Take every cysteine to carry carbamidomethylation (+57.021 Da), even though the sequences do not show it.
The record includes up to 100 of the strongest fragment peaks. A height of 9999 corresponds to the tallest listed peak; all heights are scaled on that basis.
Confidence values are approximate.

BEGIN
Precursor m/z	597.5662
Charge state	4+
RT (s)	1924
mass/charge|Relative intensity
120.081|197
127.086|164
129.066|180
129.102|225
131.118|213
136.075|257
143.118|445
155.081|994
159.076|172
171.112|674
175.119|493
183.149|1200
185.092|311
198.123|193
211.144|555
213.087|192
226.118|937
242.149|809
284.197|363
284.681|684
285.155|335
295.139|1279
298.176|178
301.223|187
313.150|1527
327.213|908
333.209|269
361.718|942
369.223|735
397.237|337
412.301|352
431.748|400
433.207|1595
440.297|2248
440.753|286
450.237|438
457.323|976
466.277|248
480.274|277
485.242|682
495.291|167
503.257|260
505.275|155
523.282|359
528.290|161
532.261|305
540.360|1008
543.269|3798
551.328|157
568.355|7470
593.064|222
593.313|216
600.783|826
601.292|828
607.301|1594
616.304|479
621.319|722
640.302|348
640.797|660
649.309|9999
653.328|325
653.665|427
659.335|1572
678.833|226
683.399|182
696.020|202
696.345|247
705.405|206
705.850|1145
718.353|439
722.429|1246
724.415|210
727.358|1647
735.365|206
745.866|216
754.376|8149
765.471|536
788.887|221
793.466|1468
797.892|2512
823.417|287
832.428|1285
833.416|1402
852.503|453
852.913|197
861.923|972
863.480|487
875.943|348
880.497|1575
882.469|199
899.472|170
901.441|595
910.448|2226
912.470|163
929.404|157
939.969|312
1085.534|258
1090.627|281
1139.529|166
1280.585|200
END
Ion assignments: internal PG-CO (127.09), internal GA (129.07), internal AV-CO (143.12), internal PG (155.08), internal AS (159.08), internal AV (171.11), y1+ (175.12), internal PL-CO (183.15), internal SP (185.09), internal QP-CO (198.12), internal PL (211.14), internal PD (213.09), internal QP (226.12), internal LQ (242.15), internal AVL (284.20), b5++ (284.68), internal SPL (298.18), internal PGAS (313.15), b3+ (327.21), b6++ (333.21), b7++ (361.72), y3+ (369.22), b8++ (397.24), a4+ (412.30), b9-H2O++ (431.75), y12+++ (433.21), b4+ (440.30), b9++ (440.75), y8++ (450.24), b10-H2O++ (480.27), y14+++ (503.26), internal PGASPL (523.28), y15+++ (532.26), a5+ (540.36), y10++ (543.27), b5-NH3+ (551.33), b5+ (568.36), parent-H2O++++ (593.06), parent-NH3++++ (593.31), y11++ (600.78), y18+++ (607.30), y12-H2O++ (640.30), y12-NH3++ (640.80), y12++ (649.31), y6+ (683.40), b7-NH3+ (705.41), y13++ (705.85), b7+ (722.43), y14-NH3++ (745.87), y14++ (754.38), a8+ (765.47), y15-H2O++ (788.89), b8+ (793.47), y15++ (797.89), y16++ (833.42), a9+ (852.50), y17-H2O++ (852.91), y17++ (861.92), b9+ (880.50), y8+ (899.47), y18-H2O++ (901.44), y18++ (910.45), y10+ (1085.53), b11+ (1090.63), y12-NH3+ (1280.59)
Peptide: RAVLQPGASPLPDGESEASRPPR, 0.99
Molecular formula: C101H167N33O34 | Precursor mass error: +0.2 ppm | Bonds covered: 15 of 22 | From protein: Brevican core protein (BCAN, Q96GW7) | Residues the ladder does not order: R1-V3, G14-E15, S16-E17, A18-R20

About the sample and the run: Organism(s): Homo sapiens. Precursors were fragmented using HCD.